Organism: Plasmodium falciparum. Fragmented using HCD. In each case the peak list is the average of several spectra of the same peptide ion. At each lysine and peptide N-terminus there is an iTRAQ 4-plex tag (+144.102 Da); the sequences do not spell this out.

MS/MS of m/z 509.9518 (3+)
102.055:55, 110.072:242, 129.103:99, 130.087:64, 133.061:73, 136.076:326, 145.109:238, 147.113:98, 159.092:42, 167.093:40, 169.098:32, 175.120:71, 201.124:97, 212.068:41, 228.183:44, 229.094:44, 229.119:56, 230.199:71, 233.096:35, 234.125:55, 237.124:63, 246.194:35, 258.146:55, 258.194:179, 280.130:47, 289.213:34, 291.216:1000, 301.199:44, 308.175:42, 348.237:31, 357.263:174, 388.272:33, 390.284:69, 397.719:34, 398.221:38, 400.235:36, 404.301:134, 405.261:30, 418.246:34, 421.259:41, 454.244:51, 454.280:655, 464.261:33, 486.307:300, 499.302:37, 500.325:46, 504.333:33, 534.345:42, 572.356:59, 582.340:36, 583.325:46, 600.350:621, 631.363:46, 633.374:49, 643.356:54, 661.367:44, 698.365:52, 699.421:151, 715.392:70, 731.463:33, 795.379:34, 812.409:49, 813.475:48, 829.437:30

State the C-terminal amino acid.
The residue is lysine (K).

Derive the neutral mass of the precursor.
The neutral mass is 1526.834 Da, from (m/z − 1.00728) × 3.

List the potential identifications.
IVENVNNFYK
ID confidence: 99%

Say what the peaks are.
ion	m/z
y1	291.216
y2	454.280
b4	600.350
imm Y	136.076
b3	486.307
intact tag	145.109
b1	258.194
b2	357.263
b5	699.421
int(VE-CO)	201.124
a1	230.199
y4	715.392
a4	572.356
int(VE)	229.119
imm E	102.055
y4-NH3	698.365
y5-NH3	812.409
b4-NH3	583.325
int(NN)	229.094
b4-H2O	582.340
y5	829.437

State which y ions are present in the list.
y1, y2, y4 and y5.

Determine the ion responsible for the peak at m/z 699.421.
The ion b5 gives the peak at m/z 699.421; it corresponds to the first 5 residues (IVENV), charge 1+.